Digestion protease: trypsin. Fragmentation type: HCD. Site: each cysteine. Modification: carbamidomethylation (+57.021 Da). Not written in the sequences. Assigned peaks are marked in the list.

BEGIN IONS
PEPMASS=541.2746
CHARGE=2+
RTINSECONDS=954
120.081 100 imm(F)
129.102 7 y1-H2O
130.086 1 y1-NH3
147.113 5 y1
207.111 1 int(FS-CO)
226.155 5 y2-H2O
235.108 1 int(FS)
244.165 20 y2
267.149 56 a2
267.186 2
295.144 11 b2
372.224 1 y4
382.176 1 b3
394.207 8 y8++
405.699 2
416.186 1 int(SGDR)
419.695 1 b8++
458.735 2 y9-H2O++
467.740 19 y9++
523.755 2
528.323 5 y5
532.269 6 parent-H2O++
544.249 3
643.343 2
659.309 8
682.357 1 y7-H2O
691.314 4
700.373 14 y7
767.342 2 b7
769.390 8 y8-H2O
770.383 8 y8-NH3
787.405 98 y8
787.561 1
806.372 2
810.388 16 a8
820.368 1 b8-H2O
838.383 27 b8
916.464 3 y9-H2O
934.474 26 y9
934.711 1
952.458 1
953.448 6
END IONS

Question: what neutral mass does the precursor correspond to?
The neutral mass is 1080.535 Da, from (m/z − 1.00728) × 2.

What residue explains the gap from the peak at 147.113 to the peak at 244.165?
Gap 97.052: proline (P), residue mass 97.053.

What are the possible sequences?
FFSGDRGAPK, 0.99

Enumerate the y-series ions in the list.
y1, y2, y4, y5, y7, y8 and y9.

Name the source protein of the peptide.
Myelin basic protein (Mbp, P04370, Mus musculus), residues 176 to 185.

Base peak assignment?
That's imm(F) at m/z 120.081, in other words the immonium ion of phenylalanine.

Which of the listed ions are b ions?
b2, b3, b7 and b8.